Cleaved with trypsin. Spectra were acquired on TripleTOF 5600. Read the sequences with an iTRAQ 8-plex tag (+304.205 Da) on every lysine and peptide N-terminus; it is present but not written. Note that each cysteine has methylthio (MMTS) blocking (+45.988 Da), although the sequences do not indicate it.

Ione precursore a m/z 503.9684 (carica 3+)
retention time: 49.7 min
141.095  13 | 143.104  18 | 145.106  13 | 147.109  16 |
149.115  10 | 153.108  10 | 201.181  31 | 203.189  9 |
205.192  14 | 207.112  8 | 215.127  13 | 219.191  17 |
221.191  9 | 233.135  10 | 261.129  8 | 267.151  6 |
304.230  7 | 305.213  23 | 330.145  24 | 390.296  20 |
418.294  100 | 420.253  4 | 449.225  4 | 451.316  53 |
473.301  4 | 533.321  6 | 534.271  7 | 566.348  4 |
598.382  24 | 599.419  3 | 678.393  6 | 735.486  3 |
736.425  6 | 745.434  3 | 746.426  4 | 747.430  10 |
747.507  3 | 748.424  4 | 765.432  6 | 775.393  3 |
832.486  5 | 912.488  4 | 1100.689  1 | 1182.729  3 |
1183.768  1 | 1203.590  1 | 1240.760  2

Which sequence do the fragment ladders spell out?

The precursor at m/z 503.9684, charge 3+, has a neutral mass of 1508.883 Da.

y-ion ladder, read starting at the C-terminus, from H2O plus a proton (19.018):
y1 451.316: +432.298 = K(+304.21)
y2 598.382: +147.066 = F
y4 832.486: +234.104 = possibly A + Y, or F + S, or H + P
From the end of the y ladder to the whole peptide (MH+): 677.40 = an unassigned stretch

b ladder from the N-terminus, baseline proton = 1.007:
b1 418.294: +417.287 = L/I with the terminal +304.21
b? 765.432: +347.138 = an unassigned stretch
From the last b ion to the whole peptide (MH+, less water): 726.45 = an unassigned stretch

From b 418.294, y 832.486 and the neutral mass: 260.12 = possibly L/I + M(+15.99), or P + Y
From b 765.432, y 832.486 and the neutral mass: 87.02 = S
From b 765.432, y 598.382 and the neutral mass: 147.08 = F

So far the sequence reads L[260.12 Da]SFFK, with masses in place of the unread parts. Leu and Ile weigh the same, so both are written L.

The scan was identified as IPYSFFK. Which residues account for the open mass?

260.12 Da is PY, whose residues add up to 260.116.
The peptide's calculated mass is 1508.885 Da.

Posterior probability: 98%
Peak annotations: {"y1+": 451.32, "y2+": 598.38, "y4+": 832.49, "b1+": 418.29, "b4+": 765.43, "b4-H2O+": 747.43, "a1+": 390.30, "intact tag": 305.21}